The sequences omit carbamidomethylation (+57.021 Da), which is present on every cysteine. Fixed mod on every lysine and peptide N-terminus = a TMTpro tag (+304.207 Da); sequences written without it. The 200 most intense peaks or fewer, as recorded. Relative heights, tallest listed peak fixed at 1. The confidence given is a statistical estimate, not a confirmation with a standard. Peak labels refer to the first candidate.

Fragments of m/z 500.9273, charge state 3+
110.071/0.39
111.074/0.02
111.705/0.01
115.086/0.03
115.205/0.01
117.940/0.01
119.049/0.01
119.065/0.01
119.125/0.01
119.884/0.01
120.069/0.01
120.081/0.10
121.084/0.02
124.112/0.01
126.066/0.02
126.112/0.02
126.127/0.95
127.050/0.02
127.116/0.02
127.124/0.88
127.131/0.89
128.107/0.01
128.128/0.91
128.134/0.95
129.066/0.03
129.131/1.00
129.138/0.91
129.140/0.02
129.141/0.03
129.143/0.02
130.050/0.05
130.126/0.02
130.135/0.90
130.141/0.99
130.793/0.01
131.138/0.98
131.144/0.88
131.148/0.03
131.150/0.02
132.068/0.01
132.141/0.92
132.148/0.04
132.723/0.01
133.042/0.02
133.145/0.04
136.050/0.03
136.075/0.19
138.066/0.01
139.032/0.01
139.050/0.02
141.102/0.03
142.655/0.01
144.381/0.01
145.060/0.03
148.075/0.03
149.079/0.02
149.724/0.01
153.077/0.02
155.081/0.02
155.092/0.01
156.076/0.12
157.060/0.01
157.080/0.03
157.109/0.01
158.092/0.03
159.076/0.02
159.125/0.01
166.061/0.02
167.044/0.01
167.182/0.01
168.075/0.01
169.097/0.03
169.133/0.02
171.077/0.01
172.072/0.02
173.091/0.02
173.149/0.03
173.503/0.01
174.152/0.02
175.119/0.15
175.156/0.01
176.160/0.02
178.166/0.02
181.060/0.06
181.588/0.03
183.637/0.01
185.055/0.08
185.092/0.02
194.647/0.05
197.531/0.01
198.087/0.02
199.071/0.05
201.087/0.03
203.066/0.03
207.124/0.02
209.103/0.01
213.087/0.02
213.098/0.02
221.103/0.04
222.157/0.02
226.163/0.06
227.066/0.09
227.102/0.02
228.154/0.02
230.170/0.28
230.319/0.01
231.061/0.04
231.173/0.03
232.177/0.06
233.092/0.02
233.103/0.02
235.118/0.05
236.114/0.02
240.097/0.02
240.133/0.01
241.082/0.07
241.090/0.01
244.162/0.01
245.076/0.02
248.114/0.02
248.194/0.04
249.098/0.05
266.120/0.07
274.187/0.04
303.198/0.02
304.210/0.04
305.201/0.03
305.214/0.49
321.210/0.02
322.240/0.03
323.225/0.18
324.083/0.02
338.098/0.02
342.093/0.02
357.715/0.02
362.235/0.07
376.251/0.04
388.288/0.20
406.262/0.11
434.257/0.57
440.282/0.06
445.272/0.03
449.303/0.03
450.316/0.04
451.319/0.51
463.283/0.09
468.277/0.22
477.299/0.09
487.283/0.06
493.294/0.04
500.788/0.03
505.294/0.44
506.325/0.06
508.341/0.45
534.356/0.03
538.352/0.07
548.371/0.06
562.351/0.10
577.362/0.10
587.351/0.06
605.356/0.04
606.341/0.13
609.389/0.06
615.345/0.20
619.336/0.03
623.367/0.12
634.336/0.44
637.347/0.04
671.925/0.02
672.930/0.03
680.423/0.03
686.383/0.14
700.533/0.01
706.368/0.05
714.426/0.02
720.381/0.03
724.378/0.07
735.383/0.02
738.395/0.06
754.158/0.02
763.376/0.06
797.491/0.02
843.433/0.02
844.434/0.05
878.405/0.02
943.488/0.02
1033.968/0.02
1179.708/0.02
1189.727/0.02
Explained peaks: 451.32 -> y1 +K | 226.16 -> y1(2+) | 508.34 -> y2 +G | 623.37 -> y3 +D | 738.40 -> y4 +D | 434.26 -> b1 +E | 505.29 -> b2 +A | 634.34 -> b3 +E | 763.38 -> b4 +E | 878.41 -> b5 +D | 605.36 -> y3-H2O | 720.38 -> y4-H2O | 487.28 -> b2-H2O | 406.26 -> a1 | 477.30 -> a2 | 606.34 -> a3 | 735.38 -> a4 | 305.21 -> cleaved tag | 126.13 -> reporter | 127.12 -> reporter | 127.13 -> reporter | 128.13 -> reporter | 128.13 -> reporter | 129.13 -> reporter | 129.14 -> reporter | 129.14 -> reporter | 129.14 -> reporter | 129.14 -> reporter | 130.14 -> reporter | 130.14 -> reporter | 131.14 -> reporter | 131.14 -> reporter | 131.15 -> reporter | 131.15 -> reporter | 132.14 -> reporter | 132.15 -> reporter | 133.15 -> reporter
First choice: EAEEDDGK - near certain, 99%
PTMs: only the fixed ones | Elemental formula: C50[13C]14H103N11[15N]4O25 | Theoretical neutral mass: 1499.7601 Da | Matched intensity: 71% | Cleavages seen: 7 of 7 | Protein: High mobility group nucleosome-binding domain-containing protein 5 (Hmgn5, Q9JL35) | Position in protein: 218-225 | Taxon: Mus musculus | Observed mass: 1499.760 Da

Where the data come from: The sample material stems from Mus musculus. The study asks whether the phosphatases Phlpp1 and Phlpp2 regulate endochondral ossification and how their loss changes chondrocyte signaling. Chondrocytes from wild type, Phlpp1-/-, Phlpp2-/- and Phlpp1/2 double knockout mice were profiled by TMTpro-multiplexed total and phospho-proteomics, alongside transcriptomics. Sample conditions: material: chondrocytes; extract: total protein (unenriched); fraction: 05. The proteins underwent trypsin digestion. Measured on Orbitrap Fusion Lumos.